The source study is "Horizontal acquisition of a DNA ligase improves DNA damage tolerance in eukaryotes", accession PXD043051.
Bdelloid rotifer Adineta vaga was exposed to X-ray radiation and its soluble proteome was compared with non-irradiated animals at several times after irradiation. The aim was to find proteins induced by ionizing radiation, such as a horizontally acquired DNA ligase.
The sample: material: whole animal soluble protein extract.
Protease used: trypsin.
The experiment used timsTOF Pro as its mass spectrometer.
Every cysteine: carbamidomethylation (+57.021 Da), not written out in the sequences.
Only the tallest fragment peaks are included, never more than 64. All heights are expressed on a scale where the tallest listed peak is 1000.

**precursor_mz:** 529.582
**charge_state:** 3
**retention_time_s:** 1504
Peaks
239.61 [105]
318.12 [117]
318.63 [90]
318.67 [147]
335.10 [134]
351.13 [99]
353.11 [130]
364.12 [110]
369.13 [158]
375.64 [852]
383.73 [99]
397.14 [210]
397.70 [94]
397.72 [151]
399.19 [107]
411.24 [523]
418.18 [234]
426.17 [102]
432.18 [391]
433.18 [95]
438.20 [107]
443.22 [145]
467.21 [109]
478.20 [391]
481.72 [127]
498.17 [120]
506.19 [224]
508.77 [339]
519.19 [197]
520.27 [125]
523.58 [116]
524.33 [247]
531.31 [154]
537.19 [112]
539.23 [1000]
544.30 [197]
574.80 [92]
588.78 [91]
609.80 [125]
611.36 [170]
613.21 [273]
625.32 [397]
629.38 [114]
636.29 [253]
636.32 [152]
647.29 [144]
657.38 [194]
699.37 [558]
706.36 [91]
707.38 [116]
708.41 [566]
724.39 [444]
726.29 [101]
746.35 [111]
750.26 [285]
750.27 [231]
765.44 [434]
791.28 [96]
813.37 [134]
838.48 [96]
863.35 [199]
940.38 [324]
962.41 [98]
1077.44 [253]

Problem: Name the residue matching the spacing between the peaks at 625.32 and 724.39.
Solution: Subtraction gives 99.07, which matches the residue mass of valine (V) (99.07).

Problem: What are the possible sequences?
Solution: HCAHEDIVDVYTK (confidence 99%)

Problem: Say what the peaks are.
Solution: b9²⁺ at 539.23; b6²⁺ at 375.64; y6 at 724.39; y5 at 625.32; a4 at 478.20; b7²⁺ at 432.18; b6 at 750.26; b9 at 1077.44; b4 at 506.19; b7 at 863.35; b3 at 369.13; y11-H2O²⁺ at 636.32; b8²⁺ at 481.72; y10²⁺ at 609.80; int CAHE at 498.17; b5²⁺ at 318.12; parent-H2O³⁺ at 523.58; b3-H2O at 351.13; b8 at 962.41

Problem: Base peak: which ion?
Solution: m/z 539.23 represents b9²⁺, namely the first 9 residues (HCAHEDIVD), charge 2+.